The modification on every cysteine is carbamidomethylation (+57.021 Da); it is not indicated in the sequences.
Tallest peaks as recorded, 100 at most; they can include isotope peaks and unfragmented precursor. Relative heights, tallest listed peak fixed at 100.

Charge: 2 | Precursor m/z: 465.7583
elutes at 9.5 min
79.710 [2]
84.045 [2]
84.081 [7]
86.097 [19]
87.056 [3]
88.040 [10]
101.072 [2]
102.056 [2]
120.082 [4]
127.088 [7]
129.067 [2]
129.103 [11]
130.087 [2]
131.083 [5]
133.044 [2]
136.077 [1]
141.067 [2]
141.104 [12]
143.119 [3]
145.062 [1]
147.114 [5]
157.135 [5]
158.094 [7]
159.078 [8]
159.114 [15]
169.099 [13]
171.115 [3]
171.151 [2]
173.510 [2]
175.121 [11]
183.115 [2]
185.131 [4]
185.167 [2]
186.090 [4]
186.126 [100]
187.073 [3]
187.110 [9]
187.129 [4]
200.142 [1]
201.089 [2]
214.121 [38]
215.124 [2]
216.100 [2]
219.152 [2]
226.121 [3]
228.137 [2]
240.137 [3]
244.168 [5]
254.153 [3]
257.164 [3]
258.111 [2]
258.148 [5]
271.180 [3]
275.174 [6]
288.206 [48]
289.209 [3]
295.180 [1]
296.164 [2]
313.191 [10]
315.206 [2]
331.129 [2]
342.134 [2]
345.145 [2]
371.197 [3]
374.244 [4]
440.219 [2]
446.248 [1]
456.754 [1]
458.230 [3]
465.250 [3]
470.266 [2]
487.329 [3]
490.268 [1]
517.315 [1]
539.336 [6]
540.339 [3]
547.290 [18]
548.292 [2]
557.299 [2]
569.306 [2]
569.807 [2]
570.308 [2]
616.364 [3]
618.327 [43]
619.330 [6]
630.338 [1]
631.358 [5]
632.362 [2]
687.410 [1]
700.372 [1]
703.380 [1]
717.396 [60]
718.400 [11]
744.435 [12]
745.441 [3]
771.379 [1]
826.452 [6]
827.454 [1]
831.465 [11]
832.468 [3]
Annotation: y1 +R = 175.12, y2 +L = 288.21, y4 +SD = 490.27, y5 +G = 547.29, y6 +A = 618.33, y7 +V = 717.40, b2 +NV = 214.12, b3 +V = 313.19, y1-NH3 = 158.09, y2-NH3 = 271.18, y7-NH3 = 700.37, b3-H2O = 295.18, b3-NH3 = 296.16, a1 = 87.06, a2 = 186.13, precursor-H2O++ = 456.75, int. AG-CO = 101.07, int. AG = 129.07, int. VA-CO = 143.12, int. GS = 145.06, int. VA = 171.12, int. AGS = 216.10, int. VAG = 228.14, int. AGSD = 331.13, immonium L/I = 86.10, immonium D = 88.04, a2 M+1 = 187.13, b2 M+1 = 215.12, y2 M+1 = 289.21, y5 M+1 = 548.29, y6 M+1 = 619.33, y7 M+1 = 718.40
Matches:
* NVVAGSDLR (0.99)
Modifications: none; Formula: C38H67N13O14; Calculated monoisotopic mass: 929.4930 Da; Explained intensity: 61%; Bond coverage: 6 of 8; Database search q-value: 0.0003; Species: Saccharomyces cerevisiae; Residues the ladder does not order: N1-V2, S6-D7

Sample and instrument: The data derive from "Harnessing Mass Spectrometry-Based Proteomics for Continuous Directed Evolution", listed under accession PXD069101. Sample species: Saccharomyces cerevisiae. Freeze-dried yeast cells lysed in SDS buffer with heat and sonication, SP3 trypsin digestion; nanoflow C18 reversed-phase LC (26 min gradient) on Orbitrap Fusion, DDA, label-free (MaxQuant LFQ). Sample conditions: method: nano C18 LC, Orbitrap Fusion DDA, label-free. Protein digestion was performed with trypsin. Peptides were fragmented with HCD.